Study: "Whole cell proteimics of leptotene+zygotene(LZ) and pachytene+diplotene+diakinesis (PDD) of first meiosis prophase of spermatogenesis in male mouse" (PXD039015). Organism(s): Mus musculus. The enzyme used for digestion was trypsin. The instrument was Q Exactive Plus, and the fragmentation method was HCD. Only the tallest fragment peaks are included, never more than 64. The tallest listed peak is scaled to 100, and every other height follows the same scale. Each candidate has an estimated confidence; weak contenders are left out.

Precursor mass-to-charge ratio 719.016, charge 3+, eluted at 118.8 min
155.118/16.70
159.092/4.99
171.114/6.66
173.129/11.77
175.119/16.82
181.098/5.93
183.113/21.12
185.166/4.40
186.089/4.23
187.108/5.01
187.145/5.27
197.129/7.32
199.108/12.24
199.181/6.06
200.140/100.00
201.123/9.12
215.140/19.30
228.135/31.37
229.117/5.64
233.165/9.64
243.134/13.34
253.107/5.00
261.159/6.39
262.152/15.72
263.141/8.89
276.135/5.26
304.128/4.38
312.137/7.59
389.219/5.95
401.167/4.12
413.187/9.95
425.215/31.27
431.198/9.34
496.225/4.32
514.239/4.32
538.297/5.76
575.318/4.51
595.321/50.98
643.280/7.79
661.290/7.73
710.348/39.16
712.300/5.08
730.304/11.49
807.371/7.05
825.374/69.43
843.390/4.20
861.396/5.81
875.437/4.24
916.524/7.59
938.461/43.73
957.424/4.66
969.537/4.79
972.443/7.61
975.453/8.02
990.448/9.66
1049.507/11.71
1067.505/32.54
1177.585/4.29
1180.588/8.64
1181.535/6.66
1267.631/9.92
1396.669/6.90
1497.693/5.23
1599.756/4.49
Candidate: NLPTMTTESLEIDDGLYSR, near certain
Modifications: none | Elemental formula: C91H147N23O35S | Calculated mass: 2154.0151 Da | Intensity explained: 73% | Bond coverage: 13 of 18 | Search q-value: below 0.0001 | Source protein: Ubiquitin-like modifier-activating enzyme 6 (Uba6, Q8C7R4) | Protein positions: 28-46 | Measured neutral mass: 2154.026 Da | Order taken from the database: N1-L2, P3-T7
Peaks accounted for: 171.114 GL internal | 173.129 SL-CO internal | 175.119 y1 | 181.098 PT-H2O internal | 183.113 SL-H2O internal | 199.108 PT internal | 200.140 a2 | 201.123 SL internal | 215.140 LE-CO internal | 228.135 b2 | 229.117 ID internal | 243.134 LE internal | 262.152 y2 | 401.167 IDDG internal | 413.187 y7++ | 425.215 y3 | 431.198 PTMT internal | 538.297 y4 | 595.321 y5 | 661.290 PTMTTE internal | 710.348 y6 | 807.371 y7-H2O | 825.374 y7 | 938.461 y8 | 975.453 b9 | 1067.505 y9 | 1180.588 y10 | 1267.631 y11 | 1396.669 y12